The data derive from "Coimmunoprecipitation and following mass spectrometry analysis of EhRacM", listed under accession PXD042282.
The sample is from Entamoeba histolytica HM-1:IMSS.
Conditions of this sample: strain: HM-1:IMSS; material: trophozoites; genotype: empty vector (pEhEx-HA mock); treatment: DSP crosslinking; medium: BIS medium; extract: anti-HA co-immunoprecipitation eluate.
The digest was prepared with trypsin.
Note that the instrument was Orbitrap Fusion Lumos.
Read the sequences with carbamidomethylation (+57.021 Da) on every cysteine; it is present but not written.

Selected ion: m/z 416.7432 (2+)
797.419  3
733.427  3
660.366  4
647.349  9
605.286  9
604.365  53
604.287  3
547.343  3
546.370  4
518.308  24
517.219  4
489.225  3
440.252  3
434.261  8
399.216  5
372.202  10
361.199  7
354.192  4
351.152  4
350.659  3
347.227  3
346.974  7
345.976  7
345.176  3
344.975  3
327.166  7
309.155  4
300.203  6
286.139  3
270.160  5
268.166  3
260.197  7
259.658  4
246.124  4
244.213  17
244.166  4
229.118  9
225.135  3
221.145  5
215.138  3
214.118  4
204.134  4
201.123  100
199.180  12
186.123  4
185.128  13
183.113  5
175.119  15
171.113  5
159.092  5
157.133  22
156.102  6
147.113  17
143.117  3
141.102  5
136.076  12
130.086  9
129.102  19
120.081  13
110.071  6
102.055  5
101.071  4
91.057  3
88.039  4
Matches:
1) DIGLSSIK (0.99)
Modifications: none
Chemical formula: C36H65N9O13
Cleavages seen: 6 of 7
Species: Entamoeba histolytica
Measured neutral mass: 831.472 Da
Marked peaks: 147.113 -> y1, 260.197 -> y2, 347.227 -> y3, 434.261 -> y4, 547.343 -> y5, 604.365 -> y6, 229.118 -> b2, 286.139 -> b3, 129.102 -> y1-H2O, 130.086 -> y1-NH3, 88.039 -> a1, 201.123 -> a2, 345.176 -> internal GLSS